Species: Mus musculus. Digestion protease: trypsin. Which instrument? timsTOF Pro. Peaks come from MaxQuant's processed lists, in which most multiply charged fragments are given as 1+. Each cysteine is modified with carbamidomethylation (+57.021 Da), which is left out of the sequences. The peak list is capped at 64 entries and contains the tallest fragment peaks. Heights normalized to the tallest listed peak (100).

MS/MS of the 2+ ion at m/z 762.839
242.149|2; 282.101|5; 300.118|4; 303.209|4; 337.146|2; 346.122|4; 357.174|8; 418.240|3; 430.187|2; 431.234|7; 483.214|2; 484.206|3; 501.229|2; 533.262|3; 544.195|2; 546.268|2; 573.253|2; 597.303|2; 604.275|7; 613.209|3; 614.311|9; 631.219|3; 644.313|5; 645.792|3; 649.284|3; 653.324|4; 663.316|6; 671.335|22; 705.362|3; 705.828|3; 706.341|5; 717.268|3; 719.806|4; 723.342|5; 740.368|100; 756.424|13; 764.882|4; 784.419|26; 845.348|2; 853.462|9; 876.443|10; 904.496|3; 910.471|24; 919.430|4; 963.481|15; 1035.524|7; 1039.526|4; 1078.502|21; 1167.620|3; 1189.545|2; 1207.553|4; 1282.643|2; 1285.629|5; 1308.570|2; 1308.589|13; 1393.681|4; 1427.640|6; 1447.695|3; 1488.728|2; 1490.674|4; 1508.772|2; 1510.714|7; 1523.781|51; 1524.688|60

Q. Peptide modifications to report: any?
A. Negative.

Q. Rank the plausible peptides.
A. DTTEDSITEDDKR
Match probability: 99%

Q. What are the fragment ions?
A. 303.21 = y2 +KR, 418.24 = y3 +D, 533.26 = y4 +D, 876.44 = y7 +ITE, 963.48 = y8 +S, 1078.50 = y9 +D, 1207.55 = y10 +E, 604.28 = y10²⁺, 1308.59 = y11 +T, 1189.55 = y10-H2O, 645.79 = y11-H2O²⁺, 300.12 = b3-H2O, 544.20 = b5-H2O, 631.22 = b6-H2O, 845.35 = b8-H2O

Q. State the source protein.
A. Overexpressed in colon carcinoma 1 protein homolog (P0C913), residues 23 to 35; it is shared, with other genes numbering 1.

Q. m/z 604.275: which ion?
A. At m/z 604.275 the ion is y10²⁺, which denotes the last 10 residues (EDSITEDDKR), charge 2+.

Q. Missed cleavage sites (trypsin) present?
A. The enzyme failed to cut after K12, giving a count of 1.

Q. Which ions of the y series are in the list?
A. y2, y3, y4, y7, y8, y9, y10 and y11.